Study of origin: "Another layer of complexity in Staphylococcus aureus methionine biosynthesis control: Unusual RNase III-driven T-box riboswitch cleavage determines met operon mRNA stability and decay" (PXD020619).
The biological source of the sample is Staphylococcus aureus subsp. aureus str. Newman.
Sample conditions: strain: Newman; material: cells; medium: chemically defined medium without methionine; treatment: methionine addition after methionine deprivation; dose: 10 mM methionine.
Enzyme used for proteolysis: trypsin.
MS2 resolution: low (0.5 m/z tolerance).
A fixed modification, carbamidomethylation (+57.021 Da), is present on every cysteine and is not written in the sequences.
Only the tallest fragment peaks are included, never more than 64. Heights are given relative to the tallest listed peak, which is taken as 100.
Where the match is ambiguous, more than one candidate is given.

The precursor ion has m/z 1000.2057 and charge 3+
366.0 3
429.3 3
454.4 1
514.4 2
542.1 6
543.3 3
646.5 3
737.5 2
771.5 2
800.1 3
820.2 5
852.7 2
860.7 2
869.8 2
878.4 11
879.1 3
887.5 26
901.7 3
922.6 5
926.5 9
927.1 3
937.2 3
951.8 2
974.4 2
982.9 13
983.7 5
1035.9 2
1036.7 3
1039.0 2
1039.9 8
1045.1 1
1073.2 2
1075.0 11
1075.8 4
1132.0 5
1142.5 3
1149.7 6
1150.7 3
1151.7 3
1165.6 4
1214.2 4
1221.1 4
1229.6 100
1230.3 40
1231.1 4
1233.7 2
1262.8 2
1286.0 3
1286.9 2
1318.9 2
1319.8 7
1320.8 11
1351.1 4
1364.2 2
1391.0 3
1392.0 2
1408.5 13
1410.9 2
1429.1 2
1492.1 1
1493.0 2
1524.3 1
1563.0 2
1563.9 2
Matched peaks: 646.5 [y12++] | 982.9 [y18++] | 1039.0 [y19++] | 1229.6 [y23++] | 1286.0 [y24++] | 429.3 [b4] | 542.1 [b5] | 922.6 [b9] | 1075.0 [y20++ or b21-H2O++]
Top candidate: AIDELPVIALLCTQAVGTSTIKDAEELK
Conf.: probable
Modified residues: only the fixed ones; Theoretical neutral mass: 2997.5944 Da; Mass error: +0.3 ppm; Intensity explained: 37%; Backbone bonds with an ion: 5 of 27; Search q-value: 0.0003; Source protein: 3-phosphoshikimate 1-carboxyvinyltransferase (aroA, A6QH15); Location: 315-342; Neutral mass: 2997.595 Da